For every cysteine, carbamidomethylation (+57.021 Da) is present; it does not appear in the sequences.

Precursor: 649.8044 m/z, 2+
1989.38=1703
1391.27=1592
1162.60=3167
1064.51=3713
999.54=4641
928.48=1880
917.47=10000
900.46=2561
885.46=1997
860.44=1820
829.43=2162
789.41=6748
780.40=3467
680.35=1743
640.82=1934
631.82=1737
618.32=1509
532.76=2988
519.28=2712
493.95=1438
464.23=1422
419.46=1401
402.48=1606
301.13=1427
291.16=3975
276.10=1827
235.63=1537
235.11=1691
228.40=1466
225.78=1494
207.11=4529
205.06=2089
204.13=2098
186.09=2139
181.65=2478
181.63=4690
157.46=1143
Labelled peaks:
204.13 → y2 +GK
291.16 → y3 +S
519.28 → y5 +DI
789.41 → y8 +GNV
860.44 → y9 +A
917.47 → y10 +G
1064.51 → y11 +M(+15.99)
532.76 → y11++
235.11 → b2 +SF
207.11 → a2
186.09 → internal GAG
205.06 → internal M(+15.99)G
276.10 → internal M(+15.99)GA
Putative IDs:
1. SFM(+15.99)GAGNVDISGK (99%)
Calculated monoisotopic mass: 1297.5973 Da | Precursor error: -2.3 ppm | Specificity: one end was not made by the enzyme

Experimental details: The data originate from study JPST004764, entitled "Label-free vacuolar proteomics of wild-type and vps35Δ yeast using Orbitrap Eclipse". Sample species: Saccharomyces cerevisiae. The sample: strain: BY4741; material: isolated vacuoles; genotype: wild type; time: stationary phase. The digesting enzyme was trypsin. The instrument was Orbitrap Eclipse, and the fragmentation method was HCD.